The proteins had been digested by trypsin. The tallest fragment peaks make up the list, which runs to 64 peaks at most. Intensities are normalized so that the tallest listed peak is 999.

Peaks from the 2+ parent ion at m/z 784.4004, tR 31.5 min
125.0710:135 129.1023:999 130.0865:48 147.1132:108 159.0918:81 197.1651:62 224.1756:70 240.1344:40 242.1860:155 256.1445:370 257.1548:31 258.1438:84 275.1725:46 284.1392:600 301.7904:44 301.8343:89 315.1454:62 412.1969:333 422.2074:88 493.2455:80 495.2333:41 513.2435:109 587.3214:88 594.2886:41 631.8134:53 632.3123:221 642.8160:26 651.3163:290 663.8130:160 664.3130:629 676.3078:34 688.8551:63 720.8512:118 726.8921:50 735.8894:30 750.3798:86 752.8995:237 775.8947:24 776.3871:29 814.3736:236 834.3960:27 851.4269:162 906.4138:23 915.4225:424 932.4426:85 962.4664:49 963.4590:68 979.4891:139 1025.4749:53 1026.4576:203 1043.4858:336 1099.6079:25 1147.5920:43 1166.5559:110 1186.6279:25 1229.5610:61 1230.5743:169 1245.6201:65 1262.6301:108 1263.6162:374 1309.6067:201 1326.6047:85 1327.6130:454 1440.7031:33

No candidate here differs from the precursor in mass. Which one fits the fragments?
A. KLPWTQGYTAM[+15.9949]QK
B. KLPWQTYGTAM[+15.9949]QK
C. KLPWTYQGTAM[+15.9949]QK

KLPWQTYGTAM[+15.9949]QK (B). Count of matched b and y ions: 11 for A, 13 for B and 11 for C.

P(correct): 0.99
Peak assignments: y1-H2O (129.1023), y1-NH3 (130.0865), y1 (147.1132), imm(W) (159.0918), b2-H2O (224.1756), b2 (242.1860), y2-NH3 (258.1438), y2 (275.1725), PWQ internal (412.1969), y3 (422.2074), y4 (493.2455), y9-H2O++ (513.2435), y5 (594.2886), y11-CH4SO++ (631.8134), y6 (651.3163), y11++ (663.8130), PWQTY internal (676.3078), y7-CH4SO (750.3798), precursor-NH3++ (775.8947), y7 (814.3736), y8-CH4SO (851.4269), y8 (915.4225), y9-CH4SO (979.4891), y9-H2O (1025.4749), y9-NH3 (1026.4576), y9 (1043.4858), y10 (1229.5610), y11-NH3 (1309.6067), y11 (1326.6047)